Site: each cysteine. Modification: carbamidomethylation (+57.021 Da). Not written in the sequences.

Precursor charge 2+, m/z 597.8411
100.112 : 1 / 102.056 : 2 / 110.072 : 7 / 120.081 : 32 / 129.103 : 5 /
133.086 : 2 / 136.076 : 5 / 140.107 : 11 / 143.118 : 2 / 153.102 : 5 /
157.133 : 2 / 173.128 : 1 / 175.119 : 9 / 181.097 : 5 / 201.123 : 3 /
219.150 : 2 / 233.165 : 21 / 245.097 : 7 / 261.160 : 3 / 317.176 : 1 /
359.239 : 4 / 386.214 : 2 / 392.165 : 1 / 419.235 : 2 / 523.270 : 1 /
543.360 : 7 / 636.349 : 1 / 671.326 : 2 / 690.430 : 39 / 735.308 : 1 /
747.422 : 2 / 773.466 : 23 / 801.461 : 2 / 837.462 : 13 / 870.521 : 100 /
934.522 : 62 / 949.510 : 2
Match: FLPM[+15.9949]FK[+56.0262]K[+56.0262]R
Confidence: very likely
Modifications: oxidation on M4, propionylation on K6 and propionylation on K7
Calculated mass: 1193.6631 Da
Precursor error: +3.8 ppm
Intensity explained: 83%
Bonds covered: 6 of 7
Source protein: KRR1 small subunit processome component (KRR1, P25586)
Location: 223-230
Observed mass: 1193.668 Da
Assignments:
120.081	imm. F
175.119	y1
233.165	a2
245.097	int. PM[+15.9949]
261.160	b2
359.239	y2
392.165	int. PM[+15.9949]F
419.235	y5(2+)
543.360	y3
690.430	y4
773.466	y5-CH4SO
837.462	y5
870.521	y6-CH4SO
934.522	y6

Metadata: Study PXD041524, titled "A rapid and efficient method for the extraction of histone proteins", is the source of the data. Sample: Saccharomyces cerevisiae. Proteolysis was carried out with trypsin. Data acquired on Q Exactive HF.